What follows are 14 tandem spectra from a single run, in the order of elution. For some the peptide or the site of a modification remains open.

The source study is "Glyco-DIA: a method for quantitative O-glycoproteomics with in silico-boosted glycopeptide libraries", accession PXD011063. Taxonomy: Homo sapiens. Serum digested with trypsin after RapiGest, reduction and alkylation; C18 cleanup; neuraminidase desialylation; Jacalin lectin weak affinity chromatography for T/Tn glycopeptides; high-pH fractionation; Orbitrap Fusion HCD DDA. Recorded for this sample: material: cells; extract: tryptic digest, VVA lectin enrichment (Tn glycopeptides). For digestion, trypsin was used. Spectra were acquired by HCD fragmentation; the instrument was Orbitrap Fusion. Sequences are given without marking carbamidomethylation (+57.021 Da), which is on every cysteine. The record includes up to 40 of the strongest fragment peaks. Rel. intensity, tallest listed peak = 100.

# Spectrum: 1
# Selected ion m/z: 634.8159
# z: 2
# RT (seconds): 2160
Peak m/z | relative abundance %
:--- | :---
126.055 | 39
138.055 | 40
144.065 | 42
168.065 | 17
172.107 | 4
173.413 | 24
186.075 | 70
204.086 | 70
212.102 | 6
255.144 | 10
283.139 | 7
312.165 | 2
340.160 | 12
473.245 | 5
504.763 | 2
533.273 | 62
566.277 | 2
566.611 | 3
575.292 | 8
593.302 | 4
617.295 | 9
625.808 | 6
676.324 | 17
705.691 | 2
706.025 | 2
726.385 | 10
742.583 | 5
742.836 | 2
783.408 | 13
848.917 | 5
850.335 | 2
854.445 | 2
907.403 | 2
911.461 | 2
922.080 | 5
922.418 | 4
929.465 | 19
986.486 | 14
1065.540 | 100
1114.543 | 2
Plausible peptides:
1. GPGAGPGVGGPS[+203.0794]R: fairly high
Calculated mass: 1267.6157 Da | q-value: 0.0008 | Measured neutral mass: 1267.617 Da
Fragment annotation: 138.06 oxonium HexNAc fragment, 144.07 oxonium HexNAc fragment, 168.07 oxonium HexNAc-2H2O, 186.08 oxonium HexNAc-H2O, 204.09 oxonium HexNAc, 212.10 b3, 255.14 a4, 283.14 b4, 312.17 a5, 340.16 b5, 473.25 y5, 504.76 y12^2, 533.27 Y0^2, 575.29 b8-H2O, 593.30 b8, 726.39 y8, 783.41 y9, 854.45 y10, 911.46 y11, 1065.54 Y0

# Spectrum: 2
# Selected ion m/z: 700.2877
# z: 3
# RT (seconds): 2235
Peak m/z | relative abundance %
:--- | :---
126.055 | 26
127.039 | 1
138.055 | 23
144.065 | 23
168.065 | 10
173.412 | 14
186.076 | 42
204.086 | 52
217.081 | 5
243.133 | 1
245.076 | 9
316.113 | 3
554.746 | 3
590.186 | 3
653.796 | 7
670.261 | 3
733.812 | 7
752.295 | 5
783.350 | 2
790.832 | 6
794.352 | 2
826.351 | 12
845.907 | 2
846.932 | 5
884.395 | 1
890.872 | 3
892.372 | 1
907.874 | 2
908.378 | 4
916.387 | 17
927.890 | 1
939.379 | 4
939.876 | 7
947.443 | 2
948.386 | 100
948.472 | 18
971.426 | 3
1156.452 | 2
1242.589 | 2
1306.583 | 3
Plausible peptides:
1. DEANCPTHSTLTCM[+15.9949]SR, carrying O-linked sugar of composition HexNAc1 (+203.079 Da) at an undetermined site: fairly high
Measured neutral mass: 2097.841 Da
Fragment annotation: 138.06 oxonium HexNAc fragment, 144.07 oxonium HexNAc fragment, 168.07 oxonium HexNAc-2H2O, 186.08 oxonium HexNAc-H2O, 204.09 oxonium HexNAc, 217.08 a2, 245.08 b2, 316.11 b3, 554.75 y9^2, 590.19 b5, 653.80 y11^2, 670.26 y5, 733.81 y12^2, 783.35 y6, 790.83 y13^2, 794.35 y14-CH4SO^2, 826.35 y14^2, 884.40 y7, 890.87 y15^2, 948.39 Y0^2, 971.43 y8, 1242.59 y11-CH4SO, 1306.58 y11

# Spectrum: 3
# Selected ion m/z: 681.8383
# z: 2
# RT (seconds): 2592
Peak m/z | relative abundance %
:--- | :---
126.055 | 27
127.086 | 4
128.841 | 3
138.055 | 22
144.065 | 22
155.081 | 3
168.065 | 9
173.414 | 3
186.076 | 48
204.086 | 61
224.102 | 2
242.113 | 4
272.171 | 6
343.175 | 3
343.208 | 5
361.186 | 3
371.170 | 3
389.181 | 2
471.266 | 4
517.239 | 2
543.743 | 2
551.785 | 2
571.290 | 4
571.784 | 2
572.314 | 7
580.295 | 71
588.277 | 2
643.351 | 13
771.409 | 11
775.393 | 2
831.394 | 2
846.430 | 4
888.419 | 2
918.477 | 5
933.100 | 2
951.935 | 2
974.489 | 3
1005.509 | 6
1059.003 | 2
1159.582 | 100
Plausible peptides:
1. GPSFQATQAPR + O-linked sugar of composition HexNAc1 (+203.079 Da) (site open): fairly high
Measured neutral mass: 1361.662 Da
Fragment annotation: 127.09 a2, 138.06 oxonium HexNAc fragment, 144.07 oxonium HexNAc fragment, 155.08 b2, 168.07 oxonium HexNAc-2H2O, 186.08 oxonium HexNAc-H2O, 204.09 oxonium HexNAc, 224.10 b3-H2O, 242.11 b3, 272.17 y2, 343.21 y3, 361.19 a4, 371.17 b4-H2O, 389.18 b4, 471.27 y4, 517.24 b5, 551.79 y10^2, 572.31 y5, 580.30 Y0^2, 588.28 b6, 643.35 y6, 771.41 y7, 888.42 b9, 918.48 y8, 1005.51 y9, 1159.58 Y0

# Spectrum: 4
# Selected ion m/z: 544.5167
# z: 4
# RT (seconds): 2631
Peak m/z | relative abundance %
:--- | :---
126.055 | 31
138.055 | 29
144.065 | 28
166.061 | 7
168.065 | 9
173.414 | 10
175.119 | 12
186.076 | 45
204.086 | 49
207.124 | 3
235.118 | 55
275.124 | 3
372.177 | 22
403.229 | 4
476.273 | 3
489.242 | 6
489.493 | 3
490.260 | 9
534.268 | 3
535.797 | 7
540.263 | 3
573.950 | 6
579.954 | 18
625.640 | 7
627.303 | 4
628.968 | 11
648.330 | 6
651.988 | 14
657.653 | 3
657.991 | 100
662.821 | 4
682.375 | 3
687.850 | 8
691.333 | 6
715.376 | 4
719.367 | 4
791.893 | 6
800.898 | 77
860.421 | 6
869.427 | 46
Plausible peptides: unassigned
Measured neutral mass: 2174.038 Da

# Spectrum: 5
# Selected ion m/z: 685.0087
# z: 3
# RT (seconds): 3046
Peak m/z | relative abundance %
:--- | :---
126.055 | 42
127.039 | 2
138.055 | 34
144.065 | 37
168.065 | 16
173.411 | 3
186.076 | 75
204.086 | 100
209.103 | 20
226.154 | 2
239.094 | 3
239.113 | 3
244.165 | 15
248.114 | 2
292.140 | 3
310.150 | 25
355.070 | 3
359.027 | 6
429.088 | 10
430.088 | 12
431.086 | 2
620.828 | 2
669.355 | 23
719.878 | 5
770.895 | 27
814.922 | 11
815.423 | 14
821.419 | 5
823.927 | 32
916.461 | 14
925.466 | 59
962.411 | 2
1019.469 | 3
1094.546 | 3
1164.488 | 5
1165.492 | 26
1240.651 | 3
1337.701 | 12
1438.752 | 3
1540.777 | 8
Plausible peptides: unassigned
Measured neutral mass: 2052.004 Da

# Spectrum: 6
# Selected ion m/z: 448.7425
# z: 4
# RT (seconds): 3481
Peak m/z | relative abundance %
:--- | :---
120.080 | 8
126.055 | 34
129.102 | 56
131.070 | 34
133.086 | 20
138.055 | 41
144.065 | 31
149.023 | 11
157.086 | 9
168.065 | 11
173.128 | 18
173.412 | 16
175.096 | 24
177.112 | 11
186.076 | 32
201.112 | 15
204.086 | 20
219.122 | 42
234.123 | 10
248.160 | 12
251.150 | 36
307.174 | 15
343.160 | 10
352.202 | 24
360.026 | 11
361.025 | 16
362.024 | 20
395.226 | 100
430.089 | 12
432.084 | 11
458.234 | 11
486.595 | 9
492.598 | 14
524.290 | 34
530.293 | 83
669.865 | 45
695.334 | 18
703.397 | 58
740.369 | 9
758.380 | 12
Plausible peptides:
1. LHTTSAFKPSSAITK + O-linked sugar of composition HexNAc1 (+203.079 Da) (site open): fairly high
Measured neutral mass: 1790.941 Da
Fragment annotation: 120.08 imm. F, 129.10 y1-H2O, 138.06 oxonium HexNAc fragment, 144.07 oxonium HexNAc fragment, 168.07 oxonium HexNAc-2H2O, 186.08 oxonium HexNAc-H2O, 204.09 oxonium HexNAc, 248.16 y2, 251.15 b2, 343.16 PSSA internal, 492.60 y14^3, 530.29 Y0^3, 669.87 y13^2, 703.40 y7, 740.37 b7-H2O, 758.38 b7

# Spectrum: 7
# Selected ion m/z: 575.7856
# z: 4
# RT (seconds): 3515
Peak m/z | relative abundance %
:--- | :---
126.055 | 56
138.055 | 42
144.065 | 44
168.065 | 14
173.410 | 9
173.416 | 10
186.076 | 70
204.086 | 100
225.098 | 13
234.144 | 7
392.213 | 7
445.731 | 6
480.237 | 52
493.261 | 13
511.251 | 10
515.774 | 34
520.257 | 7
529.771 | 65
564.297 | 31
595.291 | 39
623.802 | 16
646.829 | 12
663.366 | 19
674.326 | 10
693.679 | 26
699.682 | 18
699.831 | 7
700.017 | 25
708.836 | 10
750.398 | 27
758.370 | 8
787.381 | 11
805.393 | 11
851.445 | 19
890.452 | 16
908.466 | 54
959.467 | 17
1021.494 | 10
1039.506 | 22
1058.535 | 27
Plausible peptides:
1. SHLVHGSSPGVMGTSVATSASK with O-linked sugar of composition HexNAc1 (+203.079 Da) (unlocalised): fairly high
Measured neutral mass: 2299.113 Da
Fragment annotation: 138.06 oxonium HexNAc fragment, 144.07 oxonium HexNAc fragment, 168.07 oxonium HexNAc-2H2O, 186.08 oxonium HexNAc-H2O, 204.09 oxonium HexNAc, 225.10 b2, 234.14 y2, 392.21 y4, 445.73 y10-H2O^2, 480.24 b10^2, 493.26 y5, 511.25 y11-H2O^2, 520.26 y11^2, 529.77 b11^2, 564.30 y6, 595.29 b12^2, 623.80 b13^2, 646.83 y14^2, 663.37 y7, 674.33 b14^2, 699.68 Y0^3, 700.02 Y0^3+i, 708.84 b15-H2O^2, 750.40 y8, 758.37 b16-H2O^2, 787.38 b8-H2O, 805.39 b8, 851.45 y9, 890.45 y10-H2O, 908.47 y10, 959.47 b10, 1021.49 y11-H2O, 1039.51 y11, 1058.54 b11

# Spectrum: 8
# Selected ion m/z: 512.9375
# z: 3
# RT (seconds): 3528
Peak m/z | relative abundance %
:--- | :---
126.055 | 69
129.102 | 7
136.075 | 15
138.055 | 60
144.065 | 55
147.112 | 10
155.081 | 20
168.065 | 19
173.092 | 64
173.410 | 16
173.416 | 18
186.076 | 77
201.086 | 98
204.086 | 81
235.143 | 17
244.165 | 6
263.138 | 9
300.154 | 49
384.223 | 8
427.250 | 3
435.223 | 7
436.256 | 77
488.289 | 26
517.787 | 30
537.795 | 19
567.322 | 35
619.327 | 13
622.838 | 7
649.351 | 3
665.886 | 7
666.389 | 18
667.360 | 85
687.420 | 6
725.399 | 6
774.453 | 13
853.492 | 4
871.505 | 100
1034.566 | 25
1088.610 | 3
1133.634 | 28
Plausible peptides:
1. AEVYPS[+203.0794]AKPMIK: fairly high
Calculated mass: 1535.7905 Da | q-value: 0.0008 | Measured neutral mass: 1535.791 Da
Fragment annotation: 129.10 y1-H2O, 136.08 imm. Y, 138.06 oxonium HexNAc fragment, 144.07 oxonium HexNAc fragment, 147.11 y1, 168.07 oxonium HexNAc-2H2O, 173.09 a2, 186.08 oxonium HexNAc-H2O, 201.09 b2, 204.09 oxonium HexNAc, 235.14 VY-CO internal, 263.14 VY internal, 300.15 b3, 384.22 PSAK internal, 427.25 y8-H2O^2, 436.26 y8^2, 488.29 y4, 517.79 y9^2, 567.32 y10^2, 622.84 y11-H2O^2, 667.36 Y0^2, 687.42 y6, 774.45 y7, 853.49 y8-H2O, 871.51 y8, 1034.57 y9, 1133.63 y10

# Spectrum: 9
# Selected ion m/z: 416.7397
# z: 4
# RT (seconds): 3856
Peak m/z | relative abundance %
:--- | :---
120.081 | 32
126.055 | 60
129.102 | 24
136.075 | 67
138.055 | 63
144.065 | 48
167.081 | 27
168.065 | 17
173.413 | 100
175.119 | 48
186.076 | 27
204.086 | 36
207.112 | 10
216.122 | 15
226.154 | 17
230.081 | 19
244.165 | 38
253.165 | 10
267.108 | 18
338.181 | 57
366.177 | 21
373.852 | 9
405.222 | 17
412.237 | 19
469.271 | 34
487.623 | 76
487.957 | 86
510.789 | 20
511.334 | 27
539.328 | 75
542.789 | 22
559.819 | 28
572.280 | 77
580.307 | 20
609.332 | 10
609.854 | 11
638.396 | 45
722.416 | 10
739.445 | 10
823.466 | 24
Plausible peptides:
1. IRPTAVTLEHVPK, carrying O-linked sugar of composition HexNAc1 (+203.079 Da) at an undetermined site: fairly high
Measured neutral mass: 1662.930 Da
Fragment annotation: 129.10 y1-H2O, 138.06 oxonium HexNAc fragment, 144.07 oxonium HexNAc fragment, 168.07 oxonium HexNAc-2H2O, 175.12 b3-H2O^2, 186.08 oxonium HexNAc-H2O, 204.09 oxonium HexNAc, 226.15 y2-H2O, 244.17 y2, 253.17 b2-NH3, 267.11 EH internal, 366.18 EHV internal, 412.24 y7^2, 487.62 Y0^3, 487.96 Y0^3+i, 511.33 a5, 539.33 b5, 559.82 b10^2, 609.33 y5, 638.40 b6, 722.42 y6, 739.45 b7, 823.47 y7

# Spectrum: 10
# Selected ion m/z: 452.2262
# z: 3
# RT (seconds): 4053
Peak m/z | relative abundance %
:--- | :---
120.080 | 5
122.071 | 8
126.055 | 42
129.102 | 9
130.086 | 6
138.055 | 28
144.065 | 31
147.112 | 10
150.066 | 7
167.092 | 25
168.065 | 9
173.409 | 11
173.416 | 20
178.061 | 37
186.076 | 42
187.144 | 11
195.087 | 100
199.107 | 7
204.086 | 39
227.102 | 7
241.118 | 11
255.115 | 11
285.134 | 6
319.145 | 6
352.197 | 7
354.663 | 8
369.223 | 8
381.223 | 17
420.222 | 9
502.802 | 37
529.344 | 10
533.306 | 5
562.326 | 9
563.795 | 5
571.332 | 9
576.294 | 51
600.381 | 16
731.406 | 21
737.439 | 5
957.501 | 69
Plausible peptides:
1. GHPEPTISWK and O-linked sugar of composition HexNAc1 (+203.079 Da), position not fixed by the fragments: fairly high
Measured neutral mass: 1353.657 Da
Fragment annotation: 129.10 y1-H2O, 130.09 y1-NH3, 138.06 oxonium HexNAc fragment, 144.07 oxonium HexNAc fragment, 147.11 y1, 167.09 a2, 168.07 oxonium HexNAc-2H2O, 186.08 oxonium HexNAc-H2O, 195.09 b2, 199.11 PT internal, 204.09 oxonium HexNAc, 227.10 PE internal, 420.22 y3, 533.31 y4, 576.29 Y0^2, 731.41 y6, 957.50 y8

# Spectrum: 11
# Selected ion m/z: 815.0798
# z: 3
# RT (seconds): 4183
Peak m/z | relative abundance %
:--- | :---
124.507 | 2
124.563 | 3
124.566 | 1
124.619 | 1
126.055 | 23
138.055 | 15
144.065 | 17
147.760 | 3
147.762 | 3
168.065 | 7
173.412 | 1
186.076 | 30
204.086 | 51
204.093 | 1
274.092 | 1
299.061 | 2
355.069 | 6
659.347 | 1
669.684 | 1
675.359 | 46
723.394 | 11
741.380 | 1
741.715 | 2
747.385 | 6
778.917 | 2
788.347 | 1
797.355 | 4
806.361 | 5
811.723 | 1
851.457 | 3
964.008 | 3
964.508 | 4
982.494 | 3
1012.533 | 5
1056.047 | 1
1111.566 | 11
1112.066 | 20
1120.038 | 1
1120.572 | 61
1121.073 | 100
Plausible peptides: no peptide assigned
Measured neutral mass: 2442.218 Da

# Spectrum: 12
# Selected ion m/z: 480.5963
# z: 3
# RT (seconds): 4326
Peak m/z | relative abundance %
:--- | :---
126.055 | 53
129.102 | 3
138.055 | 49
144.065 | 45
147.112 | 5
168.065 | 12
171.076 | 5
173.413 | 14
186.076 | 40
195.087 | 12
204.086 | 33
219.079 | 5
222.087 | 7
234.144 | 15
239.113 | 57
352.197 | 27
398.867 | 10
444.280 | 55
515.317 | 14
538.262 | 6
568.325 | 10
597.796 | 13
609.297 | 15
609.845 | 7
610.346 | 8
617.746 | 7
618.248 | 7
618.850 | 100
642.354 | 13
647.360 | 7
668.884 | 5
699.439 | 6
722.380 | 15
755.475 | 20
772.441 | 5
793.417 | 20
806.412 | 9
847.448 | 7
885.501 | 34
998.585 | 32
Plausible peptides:
1. THLGEALAPLSK with O-linked sugar of composition HexNAc1 (+203.079 Da); the site is not settled: fairly high
Measured neutral mass: 1438.767 Da
Fragment annotation: 129.10 y1-H2O, 138.06 oxonium HexNAc fragment, 144.07 oxonium HexNAc fragment, 147.11 y1, 168.07 oxonium HexNAc-2H2O, 186.08 oxonium HexNAc-H2O, 204.09 oxonium HexNAc, 234.14 y2, 239.11 b2, 352.20 b3, 444.28 y4, 515.32 y5, 538.26 b5, 568.33 y11^2, 609.30 b6, 618.85 Y0^2, 699.44 y7, 722.38 b7, 793.42 b8, 885.50 y9, 998.59 y10

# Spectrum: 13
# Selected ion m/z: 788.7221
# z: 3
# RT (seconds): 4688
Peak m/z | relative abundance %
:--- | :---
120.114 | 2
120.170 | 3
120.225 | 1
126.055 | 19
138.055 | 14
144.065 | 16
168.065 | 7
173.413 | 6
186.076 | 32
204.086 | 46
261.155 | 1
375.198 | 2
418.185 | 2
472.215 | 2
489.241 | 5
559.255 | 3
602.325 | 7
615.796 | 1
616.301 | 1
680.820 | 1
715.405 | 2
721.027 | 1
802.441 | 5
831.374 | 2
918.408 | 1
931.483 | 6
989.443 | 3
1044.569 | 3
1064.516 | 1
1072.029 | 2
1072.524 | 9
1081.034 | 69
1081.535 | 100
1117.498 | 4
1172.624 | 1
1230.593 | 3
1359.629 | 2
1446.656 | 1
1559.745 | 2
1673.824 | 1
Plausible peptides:
1. TCRPSTQSAQIESLLNNNK and O-linked sugar of composition HexNAc1 (+203.079 Da), position not fixed by the fragments: fairly high
Measured neutral mass: 2363.144 Da
Fragment annotation: 138.06 oxonium HexNAc fragment, 144.07 oxonium HexNAc fragment, 168.07 oxonium HexNAc-2H2O, 186.08 oxonium HexNAc-H2O, 204.09 oxonium HexNAc, 261.16 y2, 375.20 y3, 418.19 b3, 472.22 y4-NH3, 489.24 y4, 559.26 b10^2, 602.33 y5, 615.80 b11^2, 616.30 b11^2+i, 715.41 y6, 721.03 Y0^3, 802.44 y7, 831.37 b7, 918.41 b8, 931.48 y8, 989.44 b9, 1044.57 y9, 1081.03 Y0^2, 1081.54 Y0^2+i, 1117.50 b10, 1172.62 y10, 1230.59 b11, 1359.63 b12, 1446.66 b13, 1559.75 b14

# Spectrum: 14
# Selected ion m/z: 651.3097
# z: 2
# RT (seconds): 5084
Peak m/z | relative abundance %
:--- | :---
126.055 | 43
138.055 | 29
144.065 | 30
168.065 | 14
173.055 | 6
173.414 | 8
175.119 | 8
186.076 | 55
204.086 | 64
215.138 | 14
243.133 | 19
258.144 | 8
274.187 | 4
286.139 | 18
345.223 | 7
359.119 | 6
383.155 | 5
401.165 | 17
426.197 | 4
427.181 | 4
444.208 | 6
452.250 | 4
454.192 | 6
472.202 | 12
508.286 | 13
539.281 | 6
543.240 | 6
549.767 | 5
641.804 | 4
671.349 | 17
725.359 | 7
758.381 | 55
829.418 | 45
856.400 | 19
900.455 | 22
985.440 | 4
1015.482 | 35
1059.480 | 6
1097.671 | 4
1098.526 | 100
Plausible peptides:
1. IEMWS[+203.0794]YAAK: fairly high
Calculated mass: 1300.6009 Da | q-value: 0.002 | Measured neutral mass: 1300.605 Da
Fragment annotation: 138.06 oxonium HexNAc fragment, 144.07 oxonium HexNAc fragment, 168.07 oxonium HexNAc-2H2O, 186.08 oxonium HexNAc-H2O, 204.09 oxonium HexNAc, 215.14 a2, 243.13 b2, 452.25 y4, 539.28 y5, 549.77 Y0^2, 725.36 y6, 856.40 y7, 985.44 y8, 1098.53 Y0